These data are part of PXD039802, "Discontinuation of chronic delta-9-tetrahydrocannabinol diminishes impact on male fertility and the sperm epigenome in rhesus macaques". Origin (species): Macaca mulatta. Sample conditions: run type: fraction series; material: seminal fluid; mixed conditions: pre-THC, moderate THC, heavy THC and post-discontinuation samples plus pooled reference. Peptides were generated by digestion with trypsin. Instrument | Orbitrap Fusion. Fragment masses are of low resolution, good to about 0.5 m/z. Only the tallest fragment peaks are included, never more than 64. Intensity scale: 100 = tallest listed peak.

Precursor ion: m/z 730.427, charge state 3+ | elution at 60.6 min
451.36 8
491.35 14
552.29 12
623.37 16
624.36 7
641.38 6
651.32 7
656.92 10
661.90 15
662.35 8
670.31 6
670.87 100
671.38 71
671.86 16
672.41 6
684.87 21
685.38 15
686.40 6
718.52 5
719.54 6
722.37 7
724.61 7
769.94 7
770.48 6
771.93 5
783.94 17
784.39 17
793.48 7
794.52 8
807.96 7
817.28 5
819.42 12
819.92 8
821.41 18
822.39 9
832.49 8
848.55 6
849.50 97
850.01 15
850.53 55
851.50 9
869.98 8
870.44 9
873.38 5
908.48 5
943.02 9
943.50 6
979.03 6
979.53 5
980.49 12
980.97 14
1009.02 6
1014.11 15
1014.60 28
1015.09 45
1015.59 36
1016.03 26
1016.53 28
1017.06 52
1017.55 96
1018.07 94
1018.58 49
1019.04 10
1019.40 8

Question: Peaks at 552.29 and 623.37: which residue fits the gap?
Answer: Observed difference: 71.08. Matching residue: alanine (A). Residue mass: 71.04.

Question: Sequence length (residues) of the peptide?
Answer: Residues: 11.

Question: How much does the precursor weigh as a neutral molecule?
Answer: Multiplying (m/z − 1.00728) by 3 gives a neutral mass of 2188.259 Da.

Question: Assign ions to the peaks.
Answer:
* 451.36 = y1
* 552.29 = y2
* 623.37 = y3
* 849.50 = y5
* 641.38 = y6^2
* 684.87 = y7^2
* 769.94 = y9^2
* 850.01 = y10^2
* 491.35 = b1
* 651.32 = b2
* 722.37 = b3
* 821.41 = b4
* 908.48 = b5
* 670.87 = b6^2
* 719.54 = b7^2
* 784.39 = b8^2
* 819.42 = b9^2
* 870.44 = b10^2
* 661.90 = b6-18^2
* 624.36 = y3 M+1
* 822.39 = b4 M+1

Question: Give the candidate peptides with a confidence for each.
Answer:
#1 [TMTpro]-WC[Carbamidomethyl]AVSK[TMTpro]PEATK[TMTpro] - near certain

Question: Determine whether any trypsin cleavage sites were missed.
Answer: Missed sites: 0.